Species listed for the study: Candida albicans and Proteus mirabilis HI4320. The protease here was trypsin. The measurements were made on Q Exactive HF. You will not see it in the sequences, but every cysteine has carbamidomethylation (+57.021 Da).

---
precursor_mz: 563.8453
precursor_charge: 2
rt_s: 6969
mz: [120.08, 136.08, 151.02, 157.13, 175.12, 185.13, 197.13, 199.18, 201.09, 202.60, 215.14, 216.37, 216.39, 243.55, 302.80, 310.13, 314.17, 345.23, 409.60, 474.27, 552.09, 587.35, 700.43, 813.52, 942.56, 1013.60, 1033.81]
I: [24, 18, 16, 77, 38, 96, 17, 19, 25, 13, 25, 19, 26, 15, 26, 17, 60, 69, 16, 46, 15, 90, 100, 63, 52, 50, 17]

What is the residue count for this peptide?
10 residues in total.

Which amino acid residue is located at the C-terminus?
R (arginine).

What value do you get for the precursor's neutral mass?
1125.676 Da, from (m/z − 1.00728) × 2.

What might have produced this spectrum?
IAEILIEGLR - 0.99

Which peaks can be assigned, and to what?
mz,ion
157.13,a2
175.12,y1
185.13,b2
201.09,AE internal
314.17,b3
345.23,y3
474.27,y4
587.35,y5
700.43,y6
813.52,y7
942.56,y8
1013.60,y9

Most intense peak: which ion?
m/z 700.43, ion y6, the last 6 residues (LIEGLR), charge 1+.